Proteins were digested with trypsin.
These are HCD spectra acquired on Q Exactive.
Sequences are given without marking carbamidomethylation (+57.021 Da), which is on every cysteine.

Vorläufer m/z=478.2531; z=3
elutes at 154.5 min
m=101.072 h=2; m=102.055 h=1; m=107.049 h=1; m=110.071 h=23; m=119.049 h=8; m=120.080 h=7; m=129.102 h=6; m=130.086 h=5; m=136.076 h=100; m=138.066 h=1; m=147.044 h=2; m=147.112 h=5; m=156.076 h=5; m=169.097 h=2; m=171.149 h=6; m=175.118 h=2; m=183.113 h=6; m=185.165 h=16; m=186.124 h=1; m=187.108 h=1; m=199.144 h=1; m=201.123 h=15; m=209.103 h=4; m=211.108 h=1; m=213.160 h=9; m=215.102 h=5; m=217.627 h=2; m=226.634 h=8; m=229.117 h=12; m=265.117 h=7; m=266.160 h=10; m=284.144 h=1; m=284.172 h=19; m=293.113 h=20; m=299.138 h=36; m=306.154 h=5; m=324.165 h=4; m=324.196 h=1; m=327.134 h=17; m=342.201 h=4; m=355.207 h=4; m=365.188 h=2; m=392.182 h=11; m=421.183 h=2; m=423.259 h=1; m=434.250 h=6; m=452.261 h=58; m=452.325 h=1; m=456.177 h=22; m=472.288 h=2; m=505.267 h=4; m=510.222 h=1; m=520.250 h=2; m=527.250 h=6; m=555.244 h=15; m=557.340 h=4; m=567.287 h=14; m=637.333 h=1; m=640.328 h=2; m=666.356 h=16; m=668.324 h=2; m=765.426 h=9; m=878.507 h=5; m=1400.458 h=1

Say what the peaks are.
immonium E 102.055
immonium H 110.071
y1-H2O 129.102
y1-NH3 130.086
immonium Y 136.076
y1 147.112
PA internal 169.097
VV-CO internal 171.149
VI-CO internal 185.165
VD-CO internal 187.108
VV internal 199.144
EV-CO internal 201.123
AH internal 209.103
EV-H2O internal 211.108
VI internal 213.160
VD internal 215.102
y4(2+) 226.634
EV internal 229.117
YE-CO internal 265.117
y2-H2O 266.160
y5(2+) 284.144
y2 284.172
YE internal 293.113
a2 299.138
PAH internal 306.154
b2 327.134
EVI internal 342.201
y3 355.207
YEV internal 392.182
DPAH internal 421.183
y4-H2O 434.250
y4 452.261
b3 456.177
YEVI internal 505.267
a4 527.250
b4 555.244
y5 567.287
a5 640.328
y6 666.356
b5 668.324
y7 765.426
y8 878.507

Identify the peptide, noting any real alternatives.
YYEVIVVDPAHK (very strong)

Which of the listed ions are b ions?
b2, b3, b4 and b5.

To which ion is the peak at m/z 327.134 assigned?
Identity of m/z 327.134: b2 - the first 2 residues (YY), charge 1+.